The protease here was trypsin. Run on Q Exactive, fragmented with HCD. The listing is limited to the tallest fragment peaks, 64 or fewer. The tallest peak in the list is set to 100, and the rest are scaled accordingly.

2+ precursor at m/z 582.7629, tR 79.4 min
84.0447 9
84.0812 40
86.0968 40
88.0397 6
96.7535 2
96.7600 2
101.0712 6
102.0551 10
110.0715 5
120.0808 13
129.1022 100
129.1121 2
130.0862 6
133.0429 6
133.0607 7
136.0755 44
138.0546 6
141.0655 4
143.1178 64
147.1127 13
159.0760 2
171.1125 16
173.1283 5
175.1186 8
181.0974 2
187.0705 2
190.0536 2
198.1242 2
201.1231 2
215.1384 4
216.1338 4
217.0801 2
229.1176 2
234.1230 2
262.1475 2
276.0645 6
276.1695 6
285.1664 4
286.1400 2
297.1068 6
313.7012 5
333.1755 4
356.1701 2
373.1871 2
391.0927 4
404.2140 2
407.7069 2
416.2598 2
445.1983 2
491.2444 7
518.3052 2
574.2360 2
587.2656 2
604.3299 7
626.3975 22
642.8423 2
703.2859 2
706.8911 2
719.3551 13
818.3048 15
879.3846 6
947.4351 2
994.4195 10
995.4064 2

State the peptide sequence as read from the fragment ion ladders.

The 2+ precursor at m/z 582.7629 corresponds to a neutral mass of 1163.511 Da.

Here is the y series, read from the C-terminus and starting from water plus a proton (19.018):
y1 147.1127: +128.0949 = K
y? 333.1755: +186.0628 = a gap that fits W, or A + D, or E + G (order open)
y? 404.2140: +71.0385 = A
y? 491.2444: +87.0304 = S
y? 604.3299: +113.0855 = L/I
y? 719.3551: +115.0252 = D
y? 879.3846: +160.0295 = C(+57.02)
y? 994.4195: +115.0349 = D
Spacing between the final y ion and MH+: 170.10 = a gap that fits A + V, or G + L/I (order open)

Take a proton (1.007) as the start and read the b series from the N-terminus:
b2 171.1125: +170.1052 = a gap that fits A + V, or G + L/I (order open)
b3 286.1400: +115.0275 = D

Partial sequence: (170.1052 Da)DC(cam)DLSA(186.0628 Da)K. L is written for L/I.

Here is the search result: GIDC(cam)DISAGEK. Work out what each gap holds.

GI weighs 170.106, for the gap of 170.1052.
GE weighs 186.064, for the gap of 186.0628.
Whole peptide: calculated 1163.513 Da, measured 1163.511.

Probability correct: 99%
Marked peaks:
129.1022 → y1-H2O+
143.1178 → a2+
86.0968 → Imm-L/I
84.0812 → Imm-K-NH3
171.1125 → b2+
719.3551 → y7+
147.1127 → y1+
994.4195 → y9+
102.0551 → Imm-E
84.0447 → Imm-E-H2O
604.3299 → y6+
491.2444 → y5+
88.0397 → Imm-D
130.0862 → y1-NH3+
879.3846 → y8+
133.0429 → Imm-C(cam)
333.1755 → y3+
391.0927 → internal DC(cam)D
404.2140 → y4+
286.1400 → b3+